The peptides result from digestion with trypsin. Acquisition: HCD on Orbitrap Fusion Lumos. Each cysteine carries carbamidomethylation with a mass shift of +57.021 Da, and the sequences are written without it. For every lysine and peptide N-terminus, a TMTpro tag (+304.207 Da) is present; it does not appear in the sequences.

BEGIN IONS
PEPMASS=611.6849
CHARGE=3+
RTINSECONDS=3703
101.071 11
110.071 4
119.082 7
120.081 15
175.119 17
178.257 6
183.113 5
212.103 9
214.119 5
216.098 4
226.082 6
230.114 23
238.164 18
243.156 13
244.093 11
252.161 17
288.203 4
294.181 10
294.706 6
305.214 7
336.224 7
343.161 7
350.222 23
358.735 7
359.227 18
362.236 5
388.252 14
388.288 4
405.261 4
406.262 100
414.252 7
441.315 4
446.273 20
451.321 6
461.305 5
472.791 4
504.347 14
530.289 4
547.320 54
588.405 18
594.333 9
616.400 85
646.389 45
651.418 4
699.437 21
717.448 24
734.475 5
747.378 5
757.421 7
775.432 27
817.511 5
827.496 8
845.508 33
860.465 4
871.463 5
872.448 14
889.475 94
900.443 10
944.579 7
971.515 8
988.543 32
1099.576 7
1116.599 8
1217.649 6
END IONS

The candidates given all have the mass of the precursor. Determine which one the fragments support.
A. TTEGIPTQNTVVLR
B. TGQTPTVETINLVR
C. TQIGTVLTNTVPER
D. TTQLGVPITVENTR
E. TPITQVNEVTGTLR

Selected: E, TPITQVNEVTGTLR.

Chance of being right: 99%
Fragment assignments:
- 101.07: immonium Q
- 175.12: y(1)
- 212.10: internal-TQ-H2O
- 214.12: internal-VN
- 216.10: internal-NE-CO
- 226.08: internal-NE-H2O
- 230.11: internal-TQ
- 244.09: internal-NE
- 288.20: y(2)
- 305.21: intact tag
- 343.16: internal-VNE
- 406.26: b(1)
- 446.27: y(4)
- 530.29: y(5)-NH3
- 547.32: y(5)
- 588.41: a(3)
- 616.40: b(3)
- 646.39: y(6)
- 699.44: b(4)-H2O
- 717.45: b(4)
- 757.42: y(7)-H2O
- 775.43: y(7)
- 817.51: a(5)
- 827.50: b(5)-H2O
- 845.51: b(5)
- 871.46: y(8)-H2O
- 872.45: y(8)-NH3
- 889.48: y(8)
- 944.58: b(6)
- 971.52: y(9)-NH3
- 988.54: y(9)
- 1099.58: y(10)-NH3
- 1116.60: y(10)
- 1217.65: y(11)